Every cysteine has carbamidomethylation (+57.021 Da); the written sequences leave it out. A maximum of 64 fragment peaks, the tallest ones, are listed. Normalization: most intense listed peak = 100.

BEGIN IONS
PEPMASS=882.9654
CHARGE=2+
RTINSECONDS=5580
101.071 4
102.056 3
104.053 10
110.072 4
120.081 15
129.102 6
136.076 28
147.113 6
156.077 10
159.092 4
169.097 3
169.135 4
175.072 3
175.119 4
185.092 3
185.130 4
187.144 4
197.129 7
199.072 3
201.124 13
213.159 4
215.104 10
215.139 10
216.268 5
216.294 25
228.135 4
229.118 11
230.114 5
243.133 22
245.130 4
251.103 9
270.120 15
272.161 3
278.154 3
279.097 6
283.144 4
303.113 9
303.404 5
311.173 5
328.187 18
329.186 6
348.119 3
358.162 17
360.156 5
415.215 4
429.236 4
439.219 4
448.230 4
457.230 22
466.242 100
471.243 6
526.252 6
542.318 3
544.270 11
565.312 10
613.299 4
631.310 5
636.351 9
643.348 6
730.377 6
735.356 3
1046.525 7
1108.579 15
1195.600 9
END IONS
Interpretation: VDLEISPDFLAVPVGGH, 0.99
Mods: none
Precursor mass error: +3.9 ppm
Explained intensity: 62%
Cleavages seen: 10 of 16
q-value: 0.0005
Measured neutral mass: 1763.916 Da
Termini: one end was not made by the enzyme
Order not shown by the fragments: V1-D2, P7-L10, P13-V14
Identified fragments: imm. E (102.056), imm. H (110.072), imm. F (120.081), y_1 (156.077), internal VP-CO (169.135), internal SP (185.092), internal LA (185.130), internal VP (197.129), internal IS (201.124), b_2 (215.104), internal LE-CO (215.139), internal DL (229.118), internal LE (243.133), y_3 (270.120), internal PVGG (311.173), b_3 (328.187), internal DLE (358.162), internal PDF (360.156), a_4 (429.236), b_4-H2O (439.219), b_4 (457.230), y_5 (466.242), internal DLEI (471.243), y_6 (565.312), y_7 (636.351), internal PDFLAV (643.348), y_11 (1108.579), y_12 (1195.600)

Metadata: The study covers Homo sapiens and Mus musculus. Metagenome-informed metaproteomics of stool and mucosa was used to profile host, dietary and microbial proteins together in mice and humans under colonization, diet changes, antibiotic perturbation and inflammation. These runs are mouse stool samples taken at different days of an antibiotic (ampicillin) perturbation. Digestion enzyme: trypsin. The method of fragmentation was HCD.